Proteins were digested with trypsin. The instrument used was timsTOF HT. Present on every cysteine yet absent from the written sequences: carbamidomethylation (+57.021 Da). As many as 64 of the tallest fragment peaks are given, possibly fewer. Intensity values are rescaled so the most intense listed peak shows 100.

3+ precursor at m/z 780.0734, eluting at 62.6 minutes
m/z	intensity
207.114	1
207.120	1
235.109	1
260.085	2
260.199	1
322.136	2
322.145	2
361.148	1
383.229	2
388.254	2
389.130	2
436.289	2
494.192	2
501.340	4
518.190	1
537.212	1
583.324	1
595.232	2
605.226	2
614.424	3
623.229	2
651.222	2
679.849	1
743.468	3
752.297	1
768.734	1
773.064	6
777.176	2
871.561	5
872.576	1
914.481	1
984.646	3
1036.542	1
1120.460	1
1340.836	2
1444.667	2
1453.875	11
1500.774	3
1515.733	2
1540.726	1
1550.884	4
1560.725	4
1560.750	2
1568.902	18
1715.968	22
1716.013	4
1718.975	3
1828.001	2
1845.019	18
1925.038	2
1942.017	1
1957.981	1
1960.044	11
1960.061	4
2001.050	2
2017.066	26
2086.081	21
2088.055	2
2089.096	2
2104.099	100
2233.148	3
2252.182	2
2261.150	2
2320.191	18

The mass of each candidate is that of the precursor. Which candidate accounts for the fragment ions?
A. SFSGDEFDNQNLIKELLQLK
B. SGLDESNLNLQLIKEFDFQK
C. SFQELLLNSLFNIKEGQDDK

The answer is SFSGDEFDNQNLIKELLQLK, option A.

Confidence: 0.99
Fragment matches:
* 207.114 = a2
* 235.109 = b2
* 260.199 = y2
* 322.136 = b3
* 361.148 = b4-H2O
* 388.254 = y3
* 389.130 = SGDE internal
* 436.289 = y7++
* 494.192 = b5
* 501.340 = y4
* 605.226 = b6-H2O
* 614.424 = y5
* 623.229 = b6
* 743.468 = y6
* 752.297 = b7-H2O
* 871.561 = y7
* 984.646 = y8
* 1453.875 = y12
* 1550.884 = y13-H2O
* 1568.902 = y13
* 1715.968 = y14
* 1828.001 = y15-NH3
* 1845.019 = y15
* 1942.017 = y16-H2O
* 1960.044 = y16
* 2017.066 = y17
* 2086.081 = y18-H2O
* 2104.099 = y18
* 2233.148 = y19-H2O